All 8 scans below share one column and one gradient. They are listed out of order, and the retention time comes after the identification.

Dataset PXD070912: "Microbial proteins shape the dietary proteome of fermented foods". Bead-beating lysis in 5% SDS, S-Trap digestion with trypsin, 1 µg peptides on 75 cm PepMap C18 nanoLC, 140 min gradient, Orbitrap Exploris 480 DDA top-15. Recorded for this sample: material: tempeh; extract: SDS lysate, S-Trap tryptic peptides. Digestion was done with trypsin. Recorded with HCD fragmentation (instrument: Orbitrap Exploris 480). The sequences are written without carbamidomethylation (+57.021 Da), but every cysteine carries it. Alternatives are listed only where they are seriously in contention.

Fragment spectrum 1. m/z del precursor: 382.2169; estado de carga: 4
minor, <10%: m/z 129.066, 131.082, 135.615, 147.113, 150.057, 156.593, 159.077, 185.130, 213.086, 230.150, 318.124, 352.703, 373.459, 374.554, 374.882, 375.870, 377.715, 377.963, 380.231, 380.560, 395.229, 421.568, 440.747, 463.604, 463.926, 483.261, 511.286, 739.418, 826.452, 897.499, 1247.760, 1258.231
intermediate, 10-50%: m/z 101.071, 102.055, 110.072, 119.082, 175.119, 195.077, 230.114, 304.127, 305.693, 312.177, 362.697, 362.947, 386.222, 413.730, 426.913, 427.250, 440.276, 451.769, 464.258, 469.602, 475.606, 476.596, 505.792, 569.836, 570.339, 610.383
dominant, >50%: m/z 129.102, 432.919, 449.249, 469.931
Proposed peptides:
1) TQGTKIASEGLKHR, very high, 99%
Peak labels: 101.071 -> immonium Q | 102.055 -> immonium E | 110.072 -> immonium H | 131.082 -> internal GT-CO | 156.593 -> y2^2 | 159.077 -> internal GT | 175.119 -> y1 | 185.130 -> internal IA | 213.086 -> b2-NH3 | 230.114 -> b2 | 230.150 -> internal TK | 305.693 -> y5^2 | 312.177 -> y2 | 377.715 -> precursor-H2O^4 | 377.963 -> precursor-NH3^4 | 380.231 -> y10^3 | 413.730 -> y7^2 | 432.919 -> y12^3 | 440.276 -> y3 | 449.249 -> y8^2 | 475.606 -> y13^3 | 505.792 -> y9^2 | 569.836 -> y10^2 | 570.339 -> y10^2 M+1 | 610.383 -> y5 | 739.418 -> y6 | 826.452 -> y7 | 897.499 -> y8
Retention time: 32.5 min

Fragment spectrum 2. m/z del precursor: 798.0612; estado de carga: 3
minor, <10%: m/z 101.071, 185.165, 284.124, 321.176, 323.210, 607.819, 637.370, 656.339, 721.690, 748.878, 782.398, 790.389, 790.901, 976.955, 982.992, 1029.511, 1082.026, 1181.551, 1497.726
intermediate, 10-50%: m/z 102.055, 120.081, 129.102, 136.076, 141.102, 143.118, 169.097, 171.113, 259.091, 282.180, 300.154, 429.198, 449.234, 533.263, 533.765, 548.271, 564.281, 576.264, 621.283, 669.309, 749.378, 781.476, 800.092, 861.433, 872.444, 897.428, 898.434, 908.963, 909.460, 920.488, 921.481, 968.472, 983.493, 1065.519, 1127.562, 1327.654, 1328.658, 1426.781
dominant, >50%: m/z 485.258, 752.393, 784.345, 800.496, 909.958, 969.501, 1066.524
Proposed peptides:
1) GLEEFPPKSNLDPAIYGDQSSK, very high, 99%
Peak labels: 101.071 -> immonium Q | 102.055 -> immonium E | 120.081 -> immonium F | 129.102 -> y1-H2O | 136.076 -> immonium Y | 143.118 -> a2 | 171.113 -> b2 | 282.180 -> internal PAI | 284.124 -> internal DPA | 300.154 -> b3 | 321.176 -> y3 | 429.198 -> b4 | 449.234 -> y4 | 533.263 -> y10^2 | 533.765 -> y10^2 M+1 | 548.271 -> a5 | 576.264 -> b5 | 621.283 -> y6 | 637.370 -> internal PPKSNL | 784.345 -> y7 | 897.428 -> y8 | 908.963 -> y17^2 | 968.472 -> y9 | 1065.519 -> y10 | 1327.654 -> b12
Retention time: 72.1 min

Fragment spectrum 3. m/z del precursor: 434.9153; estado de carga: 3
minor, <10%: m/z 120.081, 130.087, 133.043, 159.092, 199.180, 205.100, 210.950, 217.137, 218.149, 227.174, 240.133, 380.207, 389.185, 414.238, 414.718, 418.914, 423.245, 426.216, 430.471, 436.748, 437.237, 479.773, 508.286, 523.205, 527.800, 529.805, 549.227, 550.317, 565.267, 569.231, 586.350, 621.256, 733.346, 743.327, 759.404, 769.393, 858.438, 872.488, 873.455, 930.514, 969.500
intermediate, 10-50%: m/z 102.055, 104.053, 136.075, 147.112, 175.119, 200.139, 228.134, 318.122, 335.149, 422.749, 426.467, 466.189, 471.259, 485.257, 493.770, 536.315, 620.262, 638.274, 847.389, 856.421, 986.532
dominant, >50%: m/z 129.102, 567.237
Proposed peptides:
1) MLKLEEELVAK, very high, 99%
Peak labels: 102.055 -> immonium E | 104.053 -> immonium M | 129.102 -> y1-H2O | 130.087 -> y1-NH3 | 147.112 -> y1 | 200.139 -> y2-H2O | 217.137 -> a2 | 218.149 -> y2 | 485.257 -> b8-NH3^2 | 493.770 -> b8^2 | 529.805 -> y9^2 | 586.350 -> y10^2 | 856.421 -> b7-NH3 | 873.455 -> b7 | 930.514 -> y8 | 969.500 -> b8-NH3 | 986.532 -> b8
Apparently also in the isolation window: KMEKELINLATMCR/4 at m/z 434.98, with 175.119 -> y1 | 335.149 -> y2 | 389.185 -> b3 | 466.189 -> y3 | 567.237 -> y4 | 638.274 -> y5 | 759.404 -> b6 | 872.488 -> b7
Retention time: 62.3 min

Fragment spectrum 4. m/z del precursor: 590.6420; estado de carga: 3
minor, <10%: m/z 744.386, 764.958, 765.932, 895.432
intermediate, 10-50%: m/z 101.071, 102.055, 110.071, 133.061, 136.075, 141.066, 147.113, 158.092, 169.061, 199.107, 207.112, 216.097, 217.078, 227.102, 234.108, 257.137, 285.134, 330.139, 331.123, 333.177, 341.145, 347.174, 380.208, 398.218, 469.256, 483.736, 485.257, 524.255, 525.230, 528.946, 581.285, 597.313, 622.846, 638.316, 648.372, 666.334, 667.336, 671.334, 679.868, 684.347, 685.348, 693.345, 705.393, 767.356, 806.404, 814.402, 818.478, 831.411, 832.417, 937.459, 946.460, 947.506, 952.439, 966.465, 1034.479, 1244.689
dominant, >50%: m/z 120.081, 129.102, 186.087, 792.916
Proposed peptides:
1) ANPENPSIELGPEFKK, very high, 99%
Peak labels: 102.055 -> immonium E | 120.081 -> immonium F | 129.102 -> y1-H2O | 147.113 -> y1 | 158.092 -> a2 | 169.061 -> b2-NH3 | 186.087 -> b2 | 341.145 -> internal NPE | 525.230 -> internal PENPS | 528.946 -> y14^3 | 622.846 -> y11^2 | 638.316 -> internal PENPSI | 648.372 -> y5 | 679.868 -> y12^2 | 705.393 -> y6 | 744.386 -> y13^2 | 792.916 -> y14^2 | 818.478 -> y7 | 952.439 -> b9 | 1244.689 -> y11
Retention time: 58.5 min

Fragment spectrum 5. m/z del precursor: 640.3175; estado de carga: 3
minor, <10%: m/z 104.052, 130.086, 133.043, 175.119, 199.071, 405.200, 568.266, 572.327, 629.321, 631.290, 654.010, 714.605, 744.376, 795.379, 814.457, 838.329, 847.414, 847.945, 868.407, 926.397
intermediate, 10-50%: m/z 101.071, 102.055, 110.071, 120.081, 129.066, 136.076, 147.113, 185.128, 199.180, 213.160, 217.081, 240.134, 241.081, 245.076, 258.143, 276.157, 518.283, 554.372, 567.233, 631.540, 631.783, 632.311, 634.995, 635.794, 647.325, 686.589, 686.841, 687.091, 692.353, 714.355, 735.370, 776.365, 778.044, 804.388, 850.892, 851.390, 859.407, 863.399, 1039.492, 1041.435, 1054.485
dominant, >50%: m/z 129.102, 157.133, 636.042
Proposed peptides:
1) ALQKIMENQSEELEEK, very high, 99%
Peak labels: 101.071 -> immonium Q | 102.055 -> immonium E | 104.052 -> immonium M | 129.102 -> y1-H2O | 130.086 -> y1-NH3 | 147.113 -> y1 | 157.133 -> a2 | 185.128 -> b2 | 258.143 -> y2-H2O | 276.157 -> y2 | 405.200 -> y3 | 518.283 -> y4 | 554.372 -> b5 | 629.321 -> y5-H2O | 647.325 -> y5 | 776.365 -> y6 | 795.379 -> y13-NH3^2 | 814.457 -> b7 | 859.407 -> y14-NH3^2 | 863.399 -> y7
Retention time: 50.7 min

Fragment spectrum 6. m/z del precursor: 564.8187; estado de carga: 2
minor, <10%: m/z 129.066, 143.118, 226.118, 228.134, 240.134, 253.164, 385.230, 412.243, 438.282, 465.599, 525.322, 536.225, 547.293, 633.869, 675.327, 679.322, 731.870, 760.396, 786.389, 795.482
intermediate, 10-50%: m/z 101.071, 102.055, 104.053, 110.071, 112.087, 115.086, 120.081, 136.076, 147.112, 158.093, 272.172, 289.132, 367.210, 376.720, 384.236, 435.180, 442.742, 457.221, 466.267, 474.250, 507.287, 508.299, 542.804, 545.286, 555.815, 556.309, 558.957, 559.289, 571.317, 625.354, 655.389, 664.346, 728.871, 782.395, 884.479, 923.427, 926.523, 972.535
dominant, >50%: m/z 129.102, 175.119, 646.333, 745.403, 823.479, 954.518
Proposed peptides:
1) GGLRVTAPAMR, very high, 99%
Peak labels: 104.053 -> immonium M | 112.087 -> immonium R-NH3 | 158.093 -> y1-NH3 | 175.119 -> y1 | 228.134 -> b3 | 240.134 -> internal APA | 289.132 -> y2-NH3 | 367.210 -> b4-NH3 | 376.720 -> b8^2 | 384.236 -> b4 | 412.243 -> b9^2 | 442.742 -> y8-NH3^2 | 457.221 -> y4-NH3 | 474.250 -> y4 | 545.286 -> y5 | 555.815 -> precursor-H2O^2 | 556.309 -> precursor-NH3^2 | 646.333 -> y6 | 655.389 -> b7 | 745.403 -> y7 | 795.482 -> a9 | 823.479 -> b9 | 884.479 -> y8-NH3 | 926.523 -> a10 | 954.518 -> b10
Retention time: 45.6 min

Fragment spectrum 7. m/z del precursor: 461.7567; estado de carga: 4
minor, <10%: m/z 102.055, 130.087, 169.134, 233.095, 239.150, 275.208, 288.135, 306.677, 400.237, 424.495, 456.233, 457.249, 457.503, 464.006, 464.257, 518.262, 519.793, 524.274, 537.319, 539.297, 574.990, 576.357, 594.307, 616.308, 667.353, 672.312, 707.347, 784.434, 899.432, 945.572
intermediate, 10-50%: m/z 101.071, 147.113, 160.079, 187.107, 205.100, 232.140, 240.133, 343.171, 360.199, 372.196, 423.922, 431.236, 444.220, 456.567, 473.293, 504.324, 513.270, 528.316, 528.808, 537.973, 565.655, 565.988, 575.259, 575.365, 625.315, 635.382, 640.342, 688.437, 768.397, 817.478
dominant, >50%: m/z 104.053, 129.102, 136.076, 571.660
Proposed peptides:
1) MTARDPVQKELATQKK, very high, 99%
Peak labels: 101.071 -> immonium Q | 102.055 -> immonium E | 104.053 -> immonium M | 129.102 -> y1-H2O | 130.087 -> y1-NH3 | 147.113 -> y1 | 205.100 -> a2 | 233.095 -> b2 | 275.208 -> y2 | 288.135 -> b5^2 | 343.171 -> internal ARD | 400.237 -> y7-H2O^2 | 423.922 -> y11^3 | 444.220 -> internal TARD | 457.249 -> precursor-H2O^4 | 457.503 -> precursor-NH3^4 | 473.293 -> y8^2 | 528.316 -> y9-H2O^2 | 528.808 -> y9-NH3^2 | 537.319 -> y9^2 | 537.973 -> y14^3 | 571.660 -> y15^3 | 575.259 -> b5 | 635.382 -> y11^2 | 672.312 -> b6 | 688.437 -> y6 | 817.478 -> y7 | 899.432 -> b8 | 945.572 -> y8
Retention time: 36.2 min

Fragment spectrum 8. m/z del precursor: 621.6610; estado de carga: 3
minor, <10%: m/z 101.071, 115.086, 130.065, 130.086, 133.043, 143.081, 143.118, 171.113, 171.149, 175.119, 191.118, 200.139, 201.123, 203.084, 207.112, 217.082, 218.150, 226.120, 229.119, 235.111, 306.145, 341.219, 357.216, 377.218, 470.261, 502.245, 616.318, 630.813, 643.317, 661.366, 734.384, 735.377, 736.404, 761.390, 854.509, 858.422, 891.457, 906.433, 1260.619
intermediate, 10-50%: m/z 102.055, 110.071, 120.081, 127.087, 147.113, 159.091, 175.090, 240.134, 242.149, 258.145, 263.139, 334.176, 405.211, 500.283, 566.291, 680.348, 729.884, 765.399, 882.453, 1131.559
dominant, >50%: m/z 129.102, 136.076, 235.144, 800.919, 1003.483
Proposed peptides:
1) VYAAVVEKPGDSFPNAAK, very high, 99%
Peak labels: 102.055 -> immonium E | 115.086 -> internal AA-CO | 120.081 -> immonium F | 129.102 -> y1-H2O | 130.086 -> y1-NH3 | 136.076 -> immonium Y | 143.081 -> internal AA | 143.118 -> internal AV-CO | 147.113 -> y1 | 171.113 -> internal AV | 200.139 -> y2-H2O | 201.123 -> y2-NH3 | 218.150 -> y2 | 229.119 -> internal VE | 235.144 -> a2 | 240.134 -> internal EK-H2O | 242.149 -> internal AAV | 258.145 -> internal EK | 263.139 -> b2 | 306.145 -> internal YAA | 334.176 -> b3 | 341.219 -> internal AAVV | 357.216 -> internal VEK | 377.218 -> a4 | 405.211 -> b4 | 500.283 -> y5 | 502.245 -> y10^2 | 566.291 -> y11^2 | 630.813 -> y12^2 | 680.348 -> y13^2 | 729.884 -> y14^2 | 734.384 -> y7 | 765.399 -> y15^2 | 800.919 -> y16^2 | 882.453 -> y17^2 | 906.433 -> y9 | 1003.483 -> y10 | 1260.619 -> y12
Retention time: 56.1 min